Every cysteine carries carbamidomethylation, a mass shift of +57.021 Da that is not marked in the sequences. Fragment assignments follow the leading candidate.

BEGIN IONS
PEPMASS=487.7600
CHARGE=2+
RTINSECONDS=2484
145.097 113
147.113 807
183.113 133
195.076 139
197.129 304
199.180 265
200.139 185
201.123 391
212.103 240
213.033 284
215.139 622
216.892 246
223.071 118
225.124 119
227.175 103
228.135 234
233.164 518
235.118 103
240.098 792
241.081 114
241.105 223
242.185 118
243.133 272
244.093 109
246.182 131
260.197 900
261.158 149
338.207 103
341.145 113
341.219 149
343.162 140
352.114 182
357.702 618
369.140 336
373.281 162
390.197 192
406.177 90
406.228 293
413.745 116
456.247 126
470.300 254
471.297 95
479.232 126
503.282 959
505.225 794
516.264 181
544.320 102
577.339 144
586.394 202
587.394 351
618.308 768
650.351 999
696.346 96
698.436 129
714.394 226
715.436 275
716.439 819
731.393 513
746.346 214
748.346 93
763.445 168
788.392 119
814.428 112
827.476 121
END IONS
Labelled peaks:
ion	m/z
y1	147.113
y4-NH3^2+	215.139
y6^2+	357.702
y7^2+	406.228
y6	714.394
y5	577.339
y2	246.182
Best hit: YPHMLSVK (98%)
Formula: C45H71N11O11S | Theoretical neutral mass: 973.5055 Da | Error: -0.1 ppm | Share of listed intensity explained: 16% | Bonds covered: 5 of 7 | Protein match: U6 snRNA-associated Sm-like protein LSm2 (LSM2, A6QQV3) | Residues: 51-58 | Organism: Bos taurus | Precursor neutral mass: 973.505 Da | Order not fixed by the main ion series: M4-S6
Probable second peptide in the scan: ELLIDNEK, charge 2, m/z 487.26; its peaks: b2 243.133, y3 390.197, y4 505.225, y5 618.308, y6 731.393

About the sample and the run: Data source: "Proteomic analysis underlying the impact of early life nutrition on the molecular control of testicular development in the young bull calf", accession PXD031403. This one is from Bos taurus. Recorded for this sample: material: testes parenchyma. Cleavage enzyme: trypsin. MS/MS on Q Exactive, fragmentation by HCD.